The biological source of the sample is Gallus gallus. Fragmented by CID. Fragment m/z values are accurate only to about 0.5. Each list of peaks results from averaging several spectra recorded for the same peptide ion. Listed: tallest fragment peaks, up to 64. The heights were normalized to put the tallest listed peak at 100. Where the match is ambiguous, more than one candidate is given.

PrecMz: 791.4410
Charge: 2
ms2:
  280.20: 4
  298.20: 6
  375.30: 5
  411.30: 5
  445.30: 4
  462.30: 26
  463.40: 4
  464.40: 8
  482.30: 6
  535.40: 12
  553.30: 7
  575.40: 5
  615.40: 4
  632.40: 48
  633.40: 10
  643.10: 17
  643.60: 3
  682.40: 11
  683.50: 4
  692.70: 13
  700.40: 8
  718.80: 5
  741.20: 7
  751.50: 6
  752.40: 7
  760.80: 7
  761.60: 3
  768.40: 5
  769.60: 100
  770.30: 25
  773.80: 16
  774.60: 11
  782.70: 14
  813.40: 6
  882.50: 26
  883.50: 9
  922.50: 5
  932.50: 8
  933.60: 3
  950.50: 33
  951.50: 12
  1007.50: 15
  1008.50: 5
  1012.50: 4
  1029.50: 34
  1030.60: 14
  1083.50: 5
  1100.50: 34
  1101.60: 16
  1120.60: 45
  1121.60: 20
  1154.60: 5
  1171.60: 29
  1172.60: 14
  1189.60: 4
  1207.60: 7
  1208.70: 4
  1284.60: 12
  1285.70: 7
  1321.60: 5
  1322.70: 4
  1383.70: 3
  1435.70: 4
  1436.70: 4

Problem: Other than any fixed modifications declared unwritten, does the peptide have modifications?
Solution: None to report.

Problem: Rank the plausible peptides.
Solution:
- TPVLAAFLHGISNNK: 99%

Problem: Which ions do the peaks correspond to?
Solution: y7 at 769.60 | y6 at 632.40 | b11 at 1120.60 | y9 at 1029.50 | y10 at 1100.50 | b9 at 950.50 | y11 at 1171.60 | y4 at 462.30 | y8 at 882.50 | b11+i at 1121.60 | y12(2+) at 643.10 | y10+i at 1101.60 | b10 at 1007.50 | y9+i at 1030.60 | precursor-H2O(2+) at 782.70 | y11+i at 1172.60 | y13(2+) at 692.70 | b6-H2O at 535.40 | b9+i at 951.50 | y12 at 1284.60 | b7-H2O at 682.40 | y6+i at 633.40 | y8+i at 883.50 | b9-H2O at 932.50 | b7 at 700.40 | b12 at 1207.60 | b6 at 553.30 | y7-NH3 at 752.40 | y12+i at 1285.70 | b8 at 813.40 | b3 at 298.20 | b5 at 482.30 | b4 at 411.30 | b13 at 1321.60 | y5 at 575.40 | y10-NH3 at 1083.50 | y11-NH3 at 1154.60 | a9 at 922.50 | y3 at 375.30 | b10+i at 1008.50 | y9-NH3 at 1012.50 | b14 at 1435.70 | b14+i at 1436.70 | b7-H2O+i at 683.50 | y4+i at 463.40 | b13+i at 1322.70 | b3-H2O at 280.20 | b12-H2O at 1189.60 | b12+i at 1208.70 | b9-H2O+i at 933.60 | y13 at 1383.70